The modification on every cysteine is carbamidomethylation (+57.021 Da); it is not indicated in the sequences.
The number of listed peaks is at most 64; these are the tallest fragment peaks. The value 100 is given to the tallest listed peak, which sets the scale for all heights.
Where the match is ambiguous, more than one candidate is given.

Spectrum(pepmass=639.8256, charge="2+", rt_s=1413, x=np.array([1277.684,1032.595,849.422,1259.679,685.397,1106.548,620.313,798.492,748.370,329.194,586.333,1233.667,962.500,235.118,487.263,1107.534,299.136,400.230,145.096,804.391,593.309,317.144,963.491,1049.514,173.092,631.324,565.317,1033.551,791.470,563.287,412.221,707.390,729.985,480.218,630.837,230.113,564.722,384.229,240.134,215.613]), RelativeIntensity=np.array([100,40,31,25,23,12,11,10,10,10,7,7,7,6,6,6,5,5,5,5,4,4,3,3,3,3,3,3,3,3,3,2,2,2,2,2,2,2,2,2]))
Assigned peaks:
y3+	329.19
y4+	400.23
y5+	563.29
y6+	620.31
y7+	748.37
y8+	849.42
y9+	962.50
y11+	1106.55
b2+	173.09
b3+	230.11
b4+	317.14
b4-H2O+	299.14
b5-H2O+	412.22
a2+	145.10
ID: TAGSITQGYAPGR
Confidence: 99%
Runners-up: none in contention
Monoisotopic mass: 1277.6364 Da
Precursor error: +0.2 ppm
Explained intensity: 28%
Bond coverage: 9 of 12
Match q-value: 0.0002
Protein: LD41464p (Dmel\CG17002, Q7JQT8)
Location: 364-376
Taxon: Drosophila melanogaster
Precursor neutral mass: 1277.637 Da
Residues the ladder does not order: T1-A2, P11-R13
Probable second peptide in the scan: SGTPHIVVGTPGR (2+, m/z 639.35): b5+ 480.22, y5+ 487.26, y6+ 586.33, y7+ 685.40, y10+ 1032.60

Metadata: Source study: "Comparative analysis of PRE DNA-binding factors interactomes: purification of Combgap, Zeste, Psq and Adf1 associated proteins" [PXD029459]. organism=Drosophila melanogaster. S2 nuclear extract immunoprecipitated with antibody-coupled protein A Sepharose, SDS elution, TCA precipitation, SDC reduction/alkylation, trypsin digestion, SDB-RPS StageTip cleanup; nanoLC C18 reverse phase, Orbitrap Fusion Lumos, DDA with HCD. The sample: strain: S2 cells; material: nuclear extract; extract: immunoprecipitation eluate. The proteins were cleaved with trypsin. Data acquired on Orbitrap Fusion Lumos.